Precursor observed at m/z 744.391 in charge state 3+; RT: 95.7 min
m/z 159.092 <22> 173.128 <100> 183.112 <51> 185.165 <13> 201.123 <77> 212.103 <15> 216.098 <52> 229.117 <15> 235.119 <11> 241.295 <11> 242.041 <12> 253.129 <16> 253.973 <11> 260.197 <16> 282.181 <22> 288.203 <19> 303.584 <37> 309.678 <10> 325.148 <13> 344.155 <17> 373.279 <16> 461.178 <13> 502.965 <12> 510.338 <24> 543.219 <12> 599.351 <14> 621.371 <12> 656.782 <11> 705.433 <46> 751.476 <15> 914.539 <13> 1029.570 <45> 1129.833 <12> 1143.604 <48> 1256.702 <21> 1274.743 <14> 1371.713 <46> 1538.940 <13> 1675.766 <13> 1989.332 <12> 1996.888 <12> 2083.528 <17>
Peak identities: 173.13 -> a2; 183.11 -> b2-H2O; 201.12 -> b2; 216.10 -> NT internal; 229.12 -> DL internal; 260.20 -> y2; 282.18 -> b3-H2O; 373.28 -> y3; 461.18 -> NTNM internal; 510.34 -> y4; 621.37 -> y5-NH3; 751.48 -> y6; 914.54 -> y7; 1029.57 -> y8; 1143.60 -> y9; 1256.70 -> y10; 1371.71 -> y11
Likeliest peptide: VTVNTNMVDLNDYLQHILK as its M+1 isotope
Confidence: fairly confident, 90%
Also possible: none close
Intensity explained: 60%
Bond coverage: 10 of 18
Protein: Coatomer subunit beta (COPB1, P53618)
Measured neutral mass: 2230.151 Da (M+1 peak)
Order not shown by the fragments: V1-T2, V3-V8, L14-Q15, L18-K19

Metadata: Biological source: Homo sapiens. The sample: strain: primary adipose-derived stem cells; medium: StemPro E8 serum- and albumin-free medium; time: 24 h preconditioning; method: nanoUPLC C18 reversed phase, Q Exactive Plus, positive mode, label-free. Enzyme: trypsin. The fragments were produced by HCD.